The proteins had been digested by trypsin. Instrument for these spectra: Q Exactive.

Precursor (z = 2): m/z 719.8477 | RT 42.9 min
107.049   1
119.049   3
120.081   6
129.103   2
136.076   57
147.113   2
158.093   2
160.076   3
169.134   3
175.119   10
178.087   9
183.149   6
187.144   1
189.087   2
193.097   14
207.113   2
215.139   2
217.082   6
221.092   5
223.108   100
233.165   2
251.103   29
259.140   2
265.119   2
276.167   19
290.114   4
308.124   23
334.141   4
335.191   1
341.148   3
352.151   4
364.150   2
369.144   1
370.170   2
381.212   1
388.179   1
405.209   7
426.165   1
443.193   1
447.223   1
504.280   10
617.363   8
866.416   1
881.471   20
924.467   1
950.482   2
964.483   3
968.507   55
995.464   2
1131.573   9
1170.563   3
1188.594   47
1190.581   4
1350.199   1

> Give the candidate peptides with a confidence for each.
SYGYSYTLVETR (near certain)

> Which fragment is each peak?
175.119 -> y(1), 276.167 -> y(2), 405.209 -> y(3), 504.280 -> y(4), 617.363 -> y(5), 881.471 -> y(7), 968.507 -> y(8), 1131.573 -> y(9), 1188.594 -> y(10), 251.103 -> b(2), 308.124 -> b(3), 158.093 -> y(1)-NH3, 259.140 -> y(2)-NH3, 388.179 -> y(3)-NH3, 290.114 -> b(3)-H2O, 223.108 -> a(2), 187.144 -> internal-TL-CO, 193.097 -> internal-YG-CO, 215.139 -> internal-TL, 221.092 -> internal-YG, 265.119 -> internal-YT, 334.141 -> internal-SYT-H2O, 352.151 -> internal-SYT, 136.076 -> imm Y

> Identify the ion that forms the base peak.
The peak at m/z 223.108 is a(2): the first 2 residues (SY), charge 1+, minus CO.

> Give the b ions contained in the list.
b2 and b3.

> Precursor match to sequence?
The computed m/z is 719.8461; the error is therefore +2.2 ppm.